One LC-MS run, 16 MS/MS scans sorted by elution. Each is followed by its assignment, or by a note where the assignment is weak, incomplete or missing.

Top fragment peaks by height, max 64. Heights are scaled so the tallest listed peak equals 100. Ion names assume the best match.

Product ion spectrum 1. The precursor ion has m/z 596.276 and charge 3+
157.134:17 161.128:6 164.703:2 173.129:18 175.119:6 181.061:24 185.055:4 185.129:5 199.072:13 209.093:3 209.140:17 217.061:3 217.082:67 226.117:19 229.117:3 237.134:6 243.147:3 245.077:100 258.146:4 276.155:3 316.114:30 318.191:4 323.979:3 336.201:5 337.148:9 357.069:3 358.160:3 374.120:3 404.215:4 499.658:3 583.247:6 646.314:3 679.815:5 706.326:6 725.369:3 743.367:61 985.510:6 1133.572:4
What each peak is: none
Best candidate: no peptide assigned

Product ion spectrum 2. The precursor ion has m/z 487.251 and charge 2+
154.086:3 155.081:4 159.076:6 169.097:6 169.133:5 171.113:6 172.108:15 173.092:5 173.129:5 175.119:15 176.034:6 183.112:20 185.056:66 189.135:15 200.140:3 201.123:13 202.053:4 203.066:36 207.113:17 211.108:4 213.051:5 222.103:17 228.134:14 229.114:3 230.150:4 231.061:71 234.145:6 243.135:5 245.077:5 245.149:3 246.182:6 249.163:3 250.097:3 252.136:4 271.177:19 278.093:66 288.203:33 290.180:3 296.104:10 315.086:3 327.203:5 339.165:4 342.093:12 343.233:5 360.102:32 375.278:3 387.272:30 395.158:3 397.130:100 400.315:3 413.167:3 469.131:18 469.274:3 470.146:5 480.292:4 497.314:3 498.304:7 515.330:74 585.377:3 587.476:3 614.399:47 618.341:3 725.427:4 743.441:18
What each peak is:
y_1	189.135
y_2	288.203
y_3	387.272
y_4	515.330
y_5	614.399
y_6	743.441
b_2	231.061
b_3	360.102
y_1-NH3	172.108
y_2-NH3	271.177
y_4-NH3	498.304
y_6-H2O	725.427
b_2-H2O	213.051
b_3-H2O	342.093
a_2	203.066
internal VQ-CO	200.140
internal VQ	228.134
internal DE	245.077
internal VQV	327.203
Best candidate: DDEVQVVR(me)
Estimated probability: 0.90

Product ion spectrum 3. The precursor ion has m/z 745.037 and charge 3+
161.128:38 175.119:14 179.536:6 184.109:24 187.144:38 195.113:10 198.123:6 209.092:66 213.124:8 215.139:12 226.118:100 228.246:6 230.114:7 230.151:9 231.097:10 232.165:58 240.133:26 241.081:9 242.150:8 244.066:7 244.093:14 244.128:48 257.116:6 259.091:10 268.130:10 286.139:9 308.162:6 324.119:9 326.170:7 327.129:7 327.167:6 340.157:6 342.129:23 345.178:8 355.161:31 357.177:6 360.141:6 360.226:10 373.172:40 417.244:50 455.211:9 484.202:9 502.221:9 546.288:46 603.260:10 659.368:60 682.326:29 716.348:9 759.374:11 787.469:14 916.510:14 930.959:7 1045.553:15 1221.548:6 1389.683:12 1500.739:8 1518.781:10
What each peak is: none
Best candidate: unknown

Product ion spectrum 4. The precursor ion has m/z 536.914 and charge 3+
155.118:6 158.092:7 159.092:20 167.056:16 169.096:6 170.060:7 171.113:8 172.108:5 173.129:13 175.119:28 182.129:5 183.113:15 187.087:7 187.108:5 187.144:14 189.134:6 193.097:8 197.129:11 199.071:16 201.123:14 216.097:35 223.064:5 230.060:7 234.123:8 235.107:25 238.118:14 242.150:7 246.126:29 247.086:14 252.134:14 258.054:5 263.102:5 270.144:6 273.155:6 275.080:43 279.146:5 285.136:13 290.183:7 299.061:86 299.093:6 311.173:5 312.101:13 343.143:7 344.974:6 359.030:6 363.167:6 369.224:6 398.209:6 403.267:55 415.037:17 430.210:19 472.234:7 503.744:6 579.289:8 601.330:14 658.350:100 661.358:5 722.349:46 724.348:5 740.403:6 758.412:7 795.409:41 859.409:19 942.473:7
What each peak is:
y_1	189.134
y_2	290.183
y_3	403.267
y_6	722.349
y_7	859.409
y_7^2	430.210
y_8^2	503.744
b_2	275.080
y_1-NH3	172.108
y_2-NH3	273.155
y_5-CH4SO	601.330
y_6-CH4SO	658.350
y_7-CH4SO	795.409
y_7-CH4SO^2	398.209
b_2-NH3	258.054
a_2	247.086
internal TNF	363.167
Best candidate: NC(cam)LTNFHGM(ox)DLTR(me)
Estimated probability: 0.85

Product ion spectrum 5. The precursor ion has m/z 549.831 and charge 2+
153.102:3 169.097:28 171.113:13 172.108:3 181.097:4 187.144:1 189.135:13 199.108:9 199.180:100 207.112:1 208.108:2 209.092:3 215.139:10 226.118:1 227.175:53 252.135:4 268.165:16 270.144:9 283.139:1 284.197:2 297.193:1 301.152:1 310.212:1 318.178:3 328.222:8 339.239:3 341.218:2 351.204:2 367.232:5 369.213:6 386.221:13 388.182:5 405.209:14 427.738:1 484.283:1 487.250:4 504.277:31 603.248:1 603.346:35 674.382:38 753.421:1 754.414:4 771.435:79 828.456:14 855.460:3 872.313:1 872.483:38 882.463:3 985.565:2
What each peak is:
y_1	189.135
y_2	318.178
y_3	405.209
y_4	504.277
y_5	603.346
y_6	674.382
y_7	771.435
y_7^2	386.221
y_8	872.483
y_9	985.565
b_2	227.175
b_3	328.222
y_1-NH3	172.108
y_2-NH3	301.152
y_3-NH3	388.182
y_4-NH3	487.250
y_7-H2O	753.421
y_7-NH3	754.414
y_8-NH3	855.460
y_8-H2O^2	427.738
y_9-H2O^2	484.283
b_3-H2O	310.212
a_2	199.180
internal PA	169.097
internal AV	171.113
internal TP-H2O	181.097
internal IT-CO	187.144
internal TP	199.108
internal IT	215.139
internal TPA-H2O	252.135
internal PAV	268.165
internal TPA	270.144
internal PAVV	367.232
internal TPAV	369.213
Best candidate: LITPAVVSER(me)
Estimated probability: 0.85
Taxon: Mus musculus

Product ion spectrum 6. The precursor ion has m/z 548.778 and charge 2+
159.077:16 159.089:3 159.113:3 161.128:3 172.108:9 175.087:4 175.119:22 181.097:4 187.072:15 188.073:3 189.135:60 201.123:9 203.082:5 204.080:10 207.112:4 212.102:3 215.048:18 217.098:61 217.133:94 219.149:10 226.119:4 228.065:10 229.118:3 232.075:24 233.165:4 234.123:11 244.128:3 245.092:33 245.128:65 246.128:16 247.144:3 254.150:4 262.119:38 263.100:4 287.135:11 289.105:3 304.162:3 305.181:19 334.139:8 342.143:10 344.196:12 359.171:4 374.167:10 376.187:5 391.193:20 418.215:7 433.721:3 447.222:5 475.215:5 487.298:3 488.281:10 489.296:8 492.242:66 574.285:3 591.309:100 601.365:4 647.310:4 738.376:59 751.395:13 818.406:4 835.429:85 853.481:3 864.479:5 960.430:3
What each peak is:
y_1	189.135
y_2	304.162
y_3	391.193
y_4	492.242
y_5	591.309
y_6	738.376
y_7	835.429
y_7^2	418.215
b_2	262.119
b_3	359.171
y_1-NH3	172.108
y_2-NH3	287.135
y_3-NH3	374.167
y_4-NH3	475.215
y_5-NH3	574.285
y_7-NH3	818.406
b_2-NH3	245.092
b_3-NH3	342.143
a_2	234.123
internal VT	201.123
internal NP	212.102
internal PF-CO	217.133
internal FV-CO	219.149
internal PF	245.128
internal FV	247.144
internal PFV	344.196
Best candidate: FNPFVTSDR(me)
Estimated probability: 0.60
Lower-ranked matches: FNPFVTSD(me)R (confidence 0.30)

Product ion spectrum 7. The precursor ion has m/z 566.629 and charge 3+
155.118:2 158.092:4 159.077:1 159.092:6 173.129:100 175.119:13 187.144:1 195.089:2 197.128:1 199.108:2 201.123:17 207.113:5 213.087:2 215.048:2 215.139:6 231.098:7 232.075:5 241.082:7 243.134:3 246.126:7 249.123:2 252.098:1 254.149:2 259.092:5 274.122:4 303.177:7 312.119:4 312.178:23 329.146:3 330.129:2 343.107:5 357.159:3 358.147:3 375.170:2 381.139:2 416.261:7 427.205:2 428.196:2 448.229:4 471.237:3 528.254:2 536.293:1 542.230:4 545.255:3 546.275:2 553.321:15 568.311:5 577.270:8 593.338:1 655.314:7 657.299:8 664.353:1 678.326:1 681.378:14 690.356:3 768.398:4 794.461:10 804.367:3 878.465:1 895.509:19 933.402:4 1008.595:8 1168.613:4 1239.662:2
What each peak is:
y_2	303.177
y_3	416.261
y_4	553.321
y_5	681.378
y_6	794.461
y_7	895.509
y_8	1008.595
y_10	1239.662
b_2	201.123
y_4-NH3	536.293
y_5-NH3	664.353
a_2	173.129
internal LT-CO	187.144
internal LT-H2O	197.128
internal LT	215.139
internal EE-CO	231.098
internal AC(cam)	232.075
internal EE-H2O	241.082
internal IE	243.134
internal C(cam)L-CO	246.126
internal EE	259.092
internal C(cam)L	274.122
internal EEA-H2O	312.119
internal EEA	330.129
internal C(cam)LT-H2O	357.159
internal C(cam)LT	375.170
Best candidate: SIEEAC(cam)LTLQHLNR(me)
Estimated probability: 0.70

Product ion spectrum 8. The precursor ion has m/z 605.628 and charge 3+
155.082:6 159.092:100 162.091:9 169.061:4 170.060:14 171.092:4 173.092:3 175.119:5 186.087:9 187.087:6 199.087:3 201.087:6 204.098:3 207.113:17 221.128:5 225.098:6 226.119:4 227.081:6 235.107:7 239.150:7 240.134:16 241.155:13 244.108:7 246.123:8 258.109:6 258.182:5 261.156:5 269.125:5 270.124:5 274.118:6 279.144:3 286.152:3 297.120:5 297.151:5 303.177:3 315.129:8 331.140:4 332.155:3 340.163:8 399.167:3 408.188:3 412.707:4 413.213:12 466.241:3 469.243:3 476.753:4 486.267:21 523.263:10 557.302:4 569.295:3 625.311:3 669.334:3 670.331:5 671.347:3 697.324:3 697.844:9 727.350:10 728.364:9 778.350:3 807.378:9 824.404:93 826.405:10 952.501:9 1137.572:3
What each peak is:
y_3	303.177
y_4	466.241
y_5	523.263
y_6	670.331
y_7	727.350
y_8	824.404
y_8^2	412.707
y_9	952.501
y_9^2	476.753
y_11	1137.572
y_11^2	569.295
y_13^2	669.334
y_14^2	697.844
b_2	235.107
y_3-NH3	286.152
y_8-NH3	807.378
a_2	207.113
internal PG	155.082
internal AE-CO	173.092
internal GQ	186.087
internal AE	201.087
internal WG	244.108
internal SW-CO	246.123
internal GAE	258.109
internal SW	274.118
internal EGQ-H2O	297.120
internal EGQ	315.129
internal SWG	331.140
W immonium	159.092
Best candidate: FSWGAEGQKPGFGYGGR(me)
Estimated probability: 0.55

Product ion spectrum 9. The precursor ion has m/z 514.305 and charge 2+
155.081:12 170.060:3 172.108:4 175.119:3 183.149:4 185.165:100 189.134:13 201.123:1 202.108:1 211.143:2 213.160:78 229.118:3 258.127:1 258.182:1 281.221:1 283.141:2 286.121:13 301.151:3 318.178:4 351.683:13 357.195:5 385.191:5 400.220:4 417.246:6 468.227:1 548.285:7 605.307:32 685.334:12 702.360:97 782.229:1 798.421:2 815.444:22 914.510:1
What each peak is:
y_1	189.134
y_2	318.178
y_3	417.246
y_4	548.285
y_5	605.307
y_6	702.360
y_6^2	351.683
y_7	815.444
y_8	914.510
b_2	213.160
y_1-NH3	172.108
y_2-NH3	301.151
y_3-NH3	400.220
y_6-NH3	685.334
y_7-NH3	798.421
a_2	185.165
internal PG	155.081
internal LP-CO	183.149
internal VE-CO	201.123
internal LP	211.143
internal VE	229.118
internal PGM	286.121
internal PGMV	385.191
Best candidate: LVLPGMVER(me)
Estimated probability: 0.70
Lower-ranked matches: LVLPGMVE(me)R (confidence 0.20)

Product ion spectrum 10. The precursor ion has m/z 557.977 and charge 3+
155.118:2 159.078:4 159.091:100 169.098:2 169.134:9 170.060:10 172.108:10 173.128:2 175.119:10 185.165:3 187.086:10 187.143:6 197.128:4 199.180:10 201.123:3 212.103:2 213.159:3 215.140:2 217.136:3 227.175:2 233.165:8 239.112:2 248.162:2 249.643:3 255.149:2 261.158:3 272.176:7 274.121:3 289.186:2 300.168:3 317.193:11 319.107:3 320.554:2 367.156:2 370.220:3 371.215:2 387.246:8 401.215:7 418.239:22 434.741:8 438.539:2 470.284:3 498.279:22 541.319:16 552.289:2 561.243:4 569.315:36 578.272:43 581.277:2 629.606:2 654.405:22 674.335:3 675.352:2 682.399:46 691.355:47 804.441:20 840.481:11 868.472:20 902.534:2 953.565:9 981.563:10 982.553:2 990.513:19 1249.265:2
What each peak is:
y_3	317.193
y_4	418.239
y_5	578.272
y_6	691.355
y_7	804.441
y_8	990.513
b_3	370.220
b_4	498.279
b_4^2	249.643
b_5	569.315
b_6	682.399
b_7	868.472
b_7^2	434.741
b_8	981.563
y_1-NH3	172.108
y_3-NH3	300.168
y_4-NH3	401.215
y_5-NH3	561.243
y_6-NH3	674.335
a_4	470.284
a_5	541.319
a_6	654.405
a_7	840.481
a_8	953.565
internal TG	159.078
internal LL-CO	199.180
internal LL	227.175
internal LC(cam)	274.121
internal C(cam)TG	319.107
W immonium	159.091
Best candidate: RVNQAIWLLC(cam)TGAR(me)
Estimated probability: 0.80

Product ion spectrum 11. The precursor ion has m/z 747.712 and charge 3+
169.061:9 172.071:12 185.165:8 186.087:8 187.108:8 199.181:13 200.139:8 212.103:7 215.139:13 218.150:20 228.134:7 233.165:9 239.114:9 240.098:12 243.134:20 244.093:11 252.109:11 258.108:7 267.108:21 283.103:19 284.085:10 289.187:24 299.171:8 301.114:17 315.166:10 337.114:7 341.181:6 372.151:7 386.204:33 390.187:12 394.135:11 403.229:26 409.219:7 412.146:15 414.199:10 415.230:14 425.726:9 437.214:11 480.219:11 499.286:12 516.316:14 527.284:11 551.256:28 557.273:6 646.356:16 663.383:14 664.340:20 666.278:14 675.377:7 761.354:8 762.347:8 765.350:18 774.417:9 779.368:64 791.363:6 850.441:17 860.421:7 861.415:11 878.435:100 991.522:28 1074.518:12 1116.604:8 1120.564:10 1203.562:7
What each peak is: none
Best candidate: no confident match

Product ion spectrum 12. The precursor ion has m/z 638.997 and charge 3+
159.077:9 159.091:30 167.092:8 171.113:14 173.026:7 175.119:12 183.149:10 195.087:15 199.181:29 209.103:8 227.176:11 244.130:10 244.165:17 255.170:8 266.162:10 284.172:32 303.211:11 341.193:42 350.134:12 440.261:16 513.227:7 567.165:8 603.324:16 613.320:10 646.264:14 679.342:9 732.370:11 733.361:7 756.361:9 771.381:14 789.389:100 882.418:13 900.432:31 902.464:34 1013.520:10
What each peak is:
y_2	284.172
y_3	341.193
y_4	440.261
y_5	603.324
y_6	732.370
y_7	789.389
y_8	902.464
b_2	255.170
b_5	613.320
b_7	771.381
b_8	900.432
b_9	1013.520
y_2-H2O	266.162
b_8-H2O	882.418
a_2	227.176
internal TG	159.077
internal GH-CO	167.092
internal LG	171.113
internal GH	195.087
internal DK	244.130
internal GEY	350.134
Best candidate: (fo)-LLDKDTGELLGEYVGHK
Estimated probability: 0.90
Taxon: Mus musculus

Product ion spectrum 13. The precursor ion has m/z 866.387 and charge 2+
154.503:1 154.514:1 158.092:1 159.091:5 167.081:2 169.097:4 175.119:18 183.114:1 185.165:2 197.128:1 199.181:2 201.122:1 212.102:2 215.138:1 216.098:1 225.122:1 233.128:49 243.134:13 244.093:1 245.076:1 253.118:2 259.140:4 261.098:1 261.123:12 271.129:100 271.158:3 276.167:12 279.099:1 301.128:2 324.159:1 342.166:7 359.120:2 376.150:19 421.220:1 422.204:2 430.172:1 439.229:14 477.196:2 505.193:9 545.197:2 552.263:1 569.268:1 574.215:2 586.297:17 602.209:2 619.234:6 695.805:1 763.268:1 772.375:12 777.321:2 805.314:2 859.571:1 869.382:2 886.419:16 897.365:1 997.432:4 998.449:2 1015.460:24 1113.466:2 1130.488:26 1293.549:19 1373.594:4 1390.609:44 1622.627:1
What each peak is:
y_1	175.119
y_2	276.167
y_3	439.229
y_4	586.297
y_5	772.375
y_6	886.419
y_7	1015.460
y_8	1130.488
y_10	1390.609
y_10^2	695.805
b_2	271.129
b_3	342.166
b_10	1293.549
y_1-NH3	158.092
y_2-NH3	259.140
y_3-H2O	421.220
y_3-NH3	422.204
y_4-NH3	569.268
y_8-NH3	1113.466
b_2-H2O	253.118
b_3-H2O	324.159
a_2	243.134
internal AP	169.097
internal EN-CO	216.098
internal PY-CO	233.128
internal EN	244.093
internal DE	245.076
internal PY	261.123
internal YD	279.099
internal NW	301.128
internal DEN	359.120
internal PYD	376.150
internal ENW	430.172
internal PYDE	505.193
internal DENW	545.197
internal PYDEN	619.234
internal PYDENW	805.314
W immonium	159.091
Best candidate: (fo)-ELAPYDENWFYTR
Estimated probability: 0.85
Taxon: Mus musculus

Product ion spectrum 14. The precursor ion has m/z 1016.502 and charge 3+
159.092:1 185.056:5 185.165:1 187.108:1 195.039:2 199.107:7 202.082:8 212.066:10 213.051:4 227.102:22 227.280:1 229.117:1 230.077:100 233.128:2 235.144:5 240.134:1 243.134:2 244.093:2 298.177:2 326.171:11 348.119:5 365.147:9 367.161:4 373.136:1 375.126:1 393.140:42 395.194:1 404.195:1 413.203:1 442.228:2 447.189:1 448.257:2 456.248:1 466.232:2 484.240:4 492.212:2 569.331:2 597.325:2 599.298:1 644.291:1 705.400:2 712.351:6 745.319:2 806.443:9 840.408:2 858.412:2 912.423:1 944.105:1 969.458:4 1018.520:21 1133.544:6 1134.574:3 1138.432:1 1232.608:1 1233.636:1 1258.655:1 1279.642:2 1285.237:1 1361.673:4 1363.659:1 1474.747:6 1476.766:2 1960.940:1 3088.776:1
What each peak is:
y_3	448.257
y_5	705.400
y_6	806.443
y_8	1018.520
y_9	1133.544
y_10	1232.608
y_11	1361.673
y_12	1474.747
b_2	230.077
b_3	393.140
b_4	492.212
b_2-H2O	212.066
b_2-NH3	213.051
b_3-H2O	375.126
a_2	202.082
a_3	365.147
internal VS	187.108
internal PE-CO	199.107
internal PE	227.102
internal EV	229.117
internal EI	243.134
internal DQ	244.093
internal VPE	326.171
internal DQE	373.136
internal PEVS	413.203
internal PDTK	442.228
internal PEVSA	484.240
internal PEVSAL	597.325
Best candidate: DNYVPEVSALDQEIIEVDPDTKEM(cam)LK
Estimated probability: 0.35

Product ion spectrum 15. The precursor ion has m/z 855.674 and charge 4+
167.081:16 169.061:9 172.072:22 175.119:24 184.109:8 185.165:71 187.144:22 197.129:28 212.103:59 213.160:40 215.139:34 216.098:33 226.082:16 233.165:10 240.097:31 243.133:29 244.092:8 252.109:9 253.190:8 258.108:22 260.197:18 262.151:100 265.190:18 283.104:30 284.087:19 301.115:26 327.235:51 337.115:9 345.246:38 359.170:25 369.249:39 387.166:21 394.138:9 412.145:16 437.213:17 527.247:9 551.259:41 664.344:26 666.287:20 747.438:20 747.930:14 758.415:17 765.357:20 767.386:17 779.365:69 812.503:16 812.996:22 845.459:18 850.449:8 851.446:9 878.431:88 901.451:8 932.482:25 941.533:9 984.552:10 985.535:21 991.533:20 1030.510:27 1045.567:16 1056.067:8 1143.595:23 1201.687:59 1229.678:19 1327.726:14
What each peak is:
y_6	666.287
y_21^3	767.386
b_4	437.213
b_5	551.259
b_6	664.344
b_7	779.365
b_8	878.431
b_9	991.533
y_2-H2O	216.098
y_4-H2O	387.166
a_8	850.449
internal EGN-H2O	283.104
internal EGN	301.115
internal PNF	359.170
Best candidate: LGEHNIDVLEGNEQFINAAKIITHPNFNGNT
Estimated probability: 0.90
Taxon: Sus scrofa

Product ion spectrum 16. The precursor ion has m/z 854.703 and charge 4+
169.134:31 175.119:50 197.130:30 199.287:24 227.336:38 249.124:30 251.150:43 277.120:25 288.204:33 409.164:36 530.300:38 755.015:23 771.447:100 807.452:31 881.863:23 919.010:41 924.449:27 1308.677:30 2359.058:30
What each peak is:
y_1	175.119
y_2	288.204
y_4	530.300
y_6	771.447
b_2	277.120
b_8	924.449
a_2	249.124
internal PV-CO	169.134
internal PV	197.130
Best candidate: FESVHPNIYSIYELLERVEEPVLQNQIR at M+1
Estimated probability: 0.60

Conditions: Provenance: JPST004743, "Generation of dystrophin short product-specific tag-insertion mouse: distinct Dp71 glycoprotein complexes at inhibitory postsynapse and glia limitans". Source species: Mus musculus. Anti-HA immunoprecipitation of Dp71 complexes from adult mouse brain tissue; LC-MS/MS on a Q Exactive. Enzymatic digestion was performed using trypsin. MS instrument: Q Exactive | fragmentation: HCD.